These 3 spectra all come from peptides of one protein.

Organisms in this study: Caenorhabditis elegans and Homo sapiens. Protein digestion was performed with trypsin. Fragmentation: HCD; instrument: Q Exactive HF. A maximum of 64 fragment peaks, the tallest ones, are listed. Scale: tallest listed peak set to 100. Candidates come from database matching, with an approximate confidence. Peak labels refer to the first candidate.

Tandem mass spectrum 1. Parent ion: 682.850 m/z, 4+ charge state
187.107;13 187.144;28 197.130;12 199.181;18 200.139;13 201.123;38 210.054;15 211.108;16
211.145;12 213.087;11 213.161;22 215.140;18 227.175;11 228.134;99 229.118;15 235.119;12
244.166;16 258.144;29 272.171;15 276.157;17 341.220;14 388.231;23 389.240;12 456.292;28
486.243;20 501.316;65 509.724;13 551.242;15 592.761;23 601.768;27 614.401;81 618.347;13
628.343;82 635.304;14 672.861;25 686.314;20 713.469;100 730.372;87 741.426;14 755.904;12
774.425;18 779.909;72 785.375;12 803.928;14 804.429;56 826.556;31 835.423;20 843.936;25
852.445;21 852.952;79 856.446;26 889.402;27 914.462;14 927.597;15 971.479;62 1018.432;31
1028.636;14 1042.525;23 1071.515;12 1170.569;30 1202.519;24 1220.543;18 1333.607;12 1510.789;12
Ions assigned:
276.157  y2
389.240  y3
618.347  y6
672.861  y13²⁺
730.372  y14²⁺
779.909  y15²⁺
843.936  y16²⁺
456.292  b4
628.343  b6
741.426  b7
856.446  b8
971.479  b9
486.243  b9²⁺
1042.525  b10
1170.569  b11
258.144  y2-H2O
835.423  y16-NH3²⁺
228.134  int. GVA
Proposed peptides:
- SRLVGDLDDAQVDVERAN[+0.9840]GVASALEK - 0.95

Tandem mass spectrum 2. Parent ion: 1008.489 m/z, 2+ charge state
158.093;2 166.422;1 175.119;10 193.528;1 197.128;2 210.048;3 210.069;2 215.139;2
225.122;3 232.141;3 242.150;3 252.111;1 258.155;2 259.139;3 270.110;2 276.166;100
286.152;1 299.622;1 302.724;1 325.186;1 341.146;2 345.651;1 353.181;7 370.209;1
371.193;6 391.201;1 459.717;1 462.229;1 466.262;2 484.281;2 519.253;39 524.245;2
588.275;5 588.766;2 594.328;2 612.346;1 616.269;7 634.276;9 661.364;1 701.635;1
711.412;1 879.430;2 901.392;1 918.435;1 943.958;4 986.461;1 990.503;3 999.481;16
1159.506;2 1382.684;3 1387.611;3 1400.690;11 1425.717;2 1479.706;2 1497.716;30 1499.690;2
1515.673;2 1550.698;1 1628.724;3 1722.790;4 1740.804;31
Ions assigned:
175.119  y1
276.166  y2
391.201  y3
462.229  y4
519.253  y5
634.276  y6
918.435  y8
459.717  y8²⁺
524.245  y9²⁺
588.766  y10²⁺
943.958  y16²⁺
371.193  b3
484.281  b4
612.346  b5
711.412  b6
1382.684  b11
1497.716  b12
1740.804  b15
158.093  y1-NH3
258.155  y2-H2O
259.139  y2-NH3
616.269  y6-H2O
1159.506  y10-NH3
1387.611  y12-NH3
1515.673  y13-NH3
1628.724  y14-NH3
225.122  b2-H2O
353.181  b3-H2O
466.262  b4-H2O
594.328  b5-H2O
1479.706  b12-H2O
1722.790  b15-H2O
215.139  a2
999.481  prec-H2O²⁺
242.150  int. LQ
370.209  int. QLQ
Proposed peptides:
- ELQLQVEEEQRN[+0.9840]GADTR - 0.99

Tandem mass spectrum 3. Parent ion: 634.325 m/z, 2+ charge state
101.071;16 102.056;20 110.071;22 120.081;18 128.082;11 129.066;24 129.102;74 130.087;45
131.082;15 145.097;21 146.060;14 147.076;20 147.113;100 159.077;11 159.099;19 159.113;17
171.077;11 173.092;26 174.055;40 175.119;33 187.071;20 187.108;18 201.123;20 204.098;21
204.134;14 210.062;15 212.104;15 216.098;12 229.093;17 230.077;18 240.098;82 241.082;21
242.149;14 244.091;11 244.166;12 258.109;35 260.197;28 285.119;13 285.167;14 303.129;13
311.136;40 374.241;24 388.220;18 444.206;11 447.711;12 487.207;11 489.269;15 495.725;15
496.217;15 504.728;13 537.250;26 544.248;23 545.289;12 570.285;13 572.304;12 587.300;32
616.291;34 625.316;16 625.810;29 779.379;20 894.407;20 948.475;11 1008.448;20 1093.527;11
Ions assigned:
147.113  y1
260.197  y2
374.241  y3
489.269  y4
285.167  b2
537.250  b4
779.379  b6
894.407  b7
447.711  b7²⁺
1008.448  b8
504.728  b8²⁺
129.102  y1-H2O
130.087  y1-NH3
495.725  b8-H2O²⁺
496.217  b8-NH3²⁺
101.071  a1
625.316  prec-H2O²⁺
625.810  prec-NH3²⁺
102.056  immonium E
110.071  immonium H
Proposed peptides:
- QRHDLEN[+0.9840]NLK - 0.99

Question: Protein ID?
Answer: Myosin-4 (unc-54, P02566, Caenorhabditis elegans).